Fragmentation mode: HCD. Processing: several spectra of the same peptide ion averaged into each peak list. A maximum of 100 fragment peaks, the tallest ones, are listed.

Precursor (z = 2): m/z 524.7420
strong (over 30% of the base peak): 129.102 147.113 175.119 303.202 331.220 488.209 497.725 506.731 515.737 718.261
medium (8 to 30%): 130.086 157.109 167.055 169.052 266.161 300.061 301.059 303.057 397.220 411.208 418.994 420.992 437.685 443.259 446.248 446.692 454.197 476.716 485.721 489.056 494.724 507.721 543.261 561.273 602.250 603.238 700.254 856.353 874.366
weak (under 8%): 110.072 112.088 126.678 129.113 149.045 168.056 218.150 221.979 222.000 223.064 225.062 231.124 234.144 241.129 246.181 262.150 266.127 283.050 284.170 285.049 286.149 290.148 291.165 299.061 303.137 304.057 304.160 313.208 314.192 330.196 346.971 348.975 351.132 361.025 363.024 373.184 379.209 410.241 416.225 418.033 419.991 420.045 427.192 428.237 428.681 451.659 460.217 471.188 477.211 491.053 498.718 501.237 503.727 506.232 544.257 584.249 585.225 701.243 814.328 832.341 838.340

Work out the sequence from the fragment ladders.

The neutral mass calculated from the precursor m/z 524.7420 and charge 2+ is 1047.469 Da.

y ladder from the C-terminus, baseline water + proton = 19.018:
y1 175.119: +156.101 = R
y2 331.220: +156.101 = R
y3 446.248: +115.028 = D
y4 561.273: +115.025 = a mass that would fit D
Final y -> MH+: 487.20 = a stretch of undetermined residues

Here is the b series, read from the N-terminus and starting from a proton (1.007):
b2 286.149: +285.142 = a gap consistent with E + R, or V + W
b3 373.184: +87.035 = S
b4 488.209: +115.025 = D
b5 603.238: +115.029 = a mass that would fit D
b6 718.261: +115.023 = D
b7 874.366: +156.105 = R
From the final b ion to the full peptide (MH+, water subtracted): 156.10 = R

Reading, N- to C-terminus: [285.142]SD[115.029]DRR (unresolved stretches are given as masses).

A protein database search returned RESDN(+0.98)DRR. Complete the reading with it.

- RE: calculated 285.144, observed 285.142
- N(+0.98): calculated 115.027, observed 115.029
Calculated mass 1047.469 Da; observed 1047.469 Da.

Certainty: near certain, 99%
What each peak is:
Imm-R-NH3 112.088
a1 129.113
y1-H2O 157.109
y1 175.119
b2 286.149
y2-H2O 313.208
y2-NH3 314.192
y2 331.220
b3 373.184
y3-H2O 428.237
b7-H2O²⁺ 428.681
b7²⁺ 437.685
y3 446.248
y7²⁺ 446.692
a4 460.217
b4-NH3 471.188
b4 488.209
p-H2O²⁺ 515.737
y4-H2O 543.261
y4-H2O 13C 544.257
y4 561.273
b5-H2O 585.225
b5 603.238
b6-H2O 700.254
b6-NH3 701.243
b6 718.261
b7-H2O 856.353
b7 874.366